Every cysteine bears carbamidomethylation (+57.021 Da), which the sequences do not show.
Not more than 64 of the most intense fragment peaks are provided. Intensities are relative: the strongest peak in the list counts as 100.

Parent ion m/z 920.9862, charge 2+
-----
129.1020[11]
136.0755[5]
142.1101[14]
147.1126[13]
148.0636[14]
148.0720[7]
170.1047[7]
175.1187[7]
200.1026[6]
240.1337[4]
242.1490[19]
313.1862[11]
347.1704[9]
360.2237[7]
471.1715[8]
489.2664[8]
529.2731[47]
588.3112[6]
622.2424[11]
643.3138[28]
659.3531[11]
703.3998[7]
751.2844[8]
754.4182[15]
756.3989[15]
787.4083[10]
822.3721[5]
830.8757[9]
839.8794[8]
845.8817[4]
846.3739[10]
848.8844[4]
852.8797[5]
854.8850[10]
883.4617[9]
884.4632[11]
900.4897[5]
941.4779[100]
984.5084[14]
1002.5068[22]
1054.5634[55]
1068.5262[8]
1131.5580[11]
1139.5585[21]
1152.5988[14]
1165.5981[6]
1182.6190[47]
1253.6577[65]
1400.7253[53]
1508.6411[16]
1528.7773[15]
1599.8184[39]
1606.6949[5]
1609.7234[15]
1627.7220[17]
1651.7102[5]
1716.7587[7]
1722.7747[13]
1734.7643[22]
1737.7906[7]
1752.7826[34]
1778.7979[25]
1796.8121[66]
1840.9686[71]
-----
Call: IQAQFAQLGQLNPQER
Confidence in the match: confident, 99%
Modifications: none | Formula: C80H129N25O25 | Calculated monoisotopic mass: 1839.9591 Da | Intensity explained: 56% | Bond coverage: 12 of 15 | Neutral mass: 1839.958 Da | Stretches of unproven order: I1-Q2, P13-E15
What each peak is:
-----
129.1020[11] (unknown)
136.0755[5] (unknown)
142.1101[14] (unknown)
147.1126[13] (unknown)
148.0636[14] (unknown)
148.0720[7] (unknown)
170.1047[7] (unknown)
175.1187[7] (y(1))
200.1026[6] (int. QA)
240.1337[4] (unknown)
242.1490[19] (b(2))
313.1862[11] (b(3))
347.1704[9] (int. AQF)
360.2237[7] (unknown)
471.1715[8] (unknown)
489.2664[8] (unknown)
529.2731[47] (y(4))
588.3112[6] (b(5))
622.2424[11] (unknown)
643.3138[28] (y(5))
659.3531[11] (b(6))
703.3998[7] (unknown)
751.2844[8] (unknown)
754.4182[15] (unknown)
756.3989[15] (y(6))
787.4083[10] (b(7))
822.3721[5] (unknown)
830.8757[9] (unknown)
839.8794[8] (unknown)
845.8817[4] (unknown)
846.3739[10] (unknown)
848.8844[4] (unknown)
852.8797[5] (unknown)
854.8850[10] (unknown)
883.4617[9] (b(8)-NH3)
884.4632[11] (y(7))
900.4897[5] (b(8))
941.4779[100] (y(8))
984.5084[14] (unknown)
1002.5068[22] (unknown)
1054.5634[55] (y(9))
1068.5262[8] (unknown)
1131.5580[11] (unknown)
1139.5585[21] (unknown)
1152.5988[14] (unknown)
1165.5981[6] (y(10)-NH3)
1182.6190[47] (y(10))
1253.6577[65] (y(11))
1400.7253[53] (y(12))
1508.6411[16] (unknown)
1528.7773[15] (y(13))
1599.8184[39] (y(14))
1606.6949[5] (unknown)
1609.7234[15] (unknown)
1627.7220[17] (unknown)
1651.7102[5] (unknown)
1716.7587[7] (unknown)
1722.7747[13] (unknown)
1734.7643[22] (unknown)
1737.7906[7] (unknown)
1752.7826[34] (unknown)
1778.7979[25] (unknown)
1796.8121[66] (unknown)
1840.9686[71] (precursor)
-----

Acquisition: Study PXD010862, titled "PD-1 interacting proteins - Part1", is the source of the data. Species: Mus musculus. Experimental condition: material: CD4+ effector T cells; extract: Strep-Tactin affinity purification of PD-1 complexes. Digestion was done with trypsin. Instrument | Orbitrap Fusion Lumos. The software merged each recognised isotope cluster into one peak at charge 1.